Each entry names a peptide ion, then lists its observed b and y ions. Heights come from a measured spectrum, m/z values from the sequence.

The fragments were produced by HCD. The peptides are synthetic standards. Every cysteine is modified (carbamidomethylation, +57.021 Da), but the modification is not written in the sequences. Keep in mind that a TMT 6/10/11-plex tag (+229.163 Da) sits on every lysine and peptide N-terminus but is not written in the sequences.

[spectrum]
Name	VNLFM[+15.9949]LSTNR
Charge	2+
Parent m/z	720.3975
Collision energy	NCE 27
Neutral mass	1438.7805
#;mz;rel. int.;Annotation
1;175.119;39;y1
2;289.162;7;y2
3;329.239;100;b1
4;390.210;8;y3
5;443.282;28;b2
6;477.242;13;y4
7;556.282;3;y9++
8;556.366;26;b3
9;590.326;12;y5
10;703.434;21;b4
11;737.361;6;y6
12;850.469;10;b5
13;884.429;10;y7
14;963.553;11;b6
15;997.514;5;y8
16;1050.586;8;b7
17;1111.556;23;y9
18;1265.676;5;b9

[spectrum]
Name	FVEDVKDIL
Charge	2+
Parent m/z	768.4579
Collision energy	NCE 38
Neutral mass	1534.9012
#;mz;rel. int.;Annotation
1;377.239;36;b1
2;476.307;15;b2
3;588.855;9;b6++
4;605.350;11;b3
5;646.369;100;b7++
6;702.911;14;b8++
7;717.471;13;y4
8;720.377;50;b4
9;816.539;23;y5
10;819.445;11;b5
11;931.566;8;y6
12;1060.609;8;y7
13;1159.677;10;y8

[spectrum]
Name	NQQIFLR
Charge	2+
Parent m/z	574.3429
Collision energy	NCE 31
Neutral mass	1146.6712
#;mz;rel. int.;Annotation
1;175.119;100;y1
2;288.203;7;y2
3;344.213;22;b1
4;435.271;10;y3
5;472.272;18;b2
6;548.355;9;y4
7;600.330;69;b3
8;676.414;13;y5
9;713.414;93;b4
10;804.473;25;y6
11;860.483;98;b5
12;973.567;65;b6

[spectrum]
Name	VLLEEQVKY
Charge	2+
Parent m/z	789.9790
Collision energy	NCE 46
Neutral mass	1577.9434
#;mz;rel. int.;Annotation
1;182.081;6;y1
2;329.239;100;b1
3;442.323;75;b2
4;539.339;30;y2
5;555.407;41;b3
6;638.407;12;y3
7;684.449;41;b4
8;766.466;5;y4
9;813.492;31;b5
10;895.509;6;y5
11;941.551;16;b6
12;1040.619;3;b7

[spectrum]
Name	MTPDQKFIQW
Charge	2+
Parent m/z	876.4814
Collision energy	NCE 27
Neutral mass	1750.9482
#;mz;rel. int.;Annotation
1;333.156;4;y2
2;361.211;15;b1
3;462.258;25;b2
4;580.331;9;b6++
5;645.856;2;y8++
6;653.865;24;b7++
7;674.338;35;b4
8;710.407;51;b8++
9;774.436;100;b9++
10;802.397;3;b5
11;950.566;4;y5
12;1078.625;33;y6
13;1159.655;2;b6
14;1193.652;2;y7
15;1290.704;32;y8
16;1306.723;3;b7
17;1391.752;18;y9
18;1419.807;7;b8

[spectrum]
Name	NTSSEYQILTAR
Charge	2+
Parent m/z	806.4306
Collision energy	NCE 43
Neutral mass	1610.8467
#;mz;rel. int.;Annotation
1;175.119;78;y1
2;246.156;18;y2
3;344.213;48;b1
4;347.204;15;y3
5;445.261;20;b2
6;460.288;16;y4
7;532.293;23;b3
8;573.372;8;y5
9;619.325;23;b4
10;701.430;6;y6
11;748.367;100;b5
12;864.494;17;y7
13;911.431;39;b6
14;993.536;4;y8
15;1039.489;38;b7
16;1080.568;5;y9
17;1152.573;5;b8
18;1167.600;9;y10
19;1265.657;2;b9
20;1268.648;7;y11
21;1437.742;4;b11

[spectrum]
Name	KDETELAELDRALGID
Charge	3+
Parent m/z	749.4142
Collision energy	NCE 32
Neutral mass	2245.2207
#;mz;rel. int.;Annotation
1;134.045;4;y1
2;247.129;8;y2
3;294.218;8;b1++
4;304.150;4;y3
5;351.731;100;b2++
6;416.252;46;b3++
7;417.234;3;y4
8;466.776;16;b4++
9;531.298;91;b5++
10;587.428;1;b1
11;587.840;68;b6++
12;623.358;49;b7++
13;644.373;38;y6
14;687.879;59;b8++
15;702.455;3;b2
16;744.422;22;b9++
17;759.400;12;y7
18;801.935;38;b10++
19;831.498;1;b3
20;872.484;20;y8
21;879.986;4;b11++
22;915.504;4;b12++
23;972.046;9;b13++
24;1000.557;26;b14++
25;1001.526;25;y9
26;1061.588;4;b5
27;1072.563;29;y10
28;1185.647;15;y11
29;1314.690;4;y12
30;1415.738;5;y13
31;1544.780;8;y14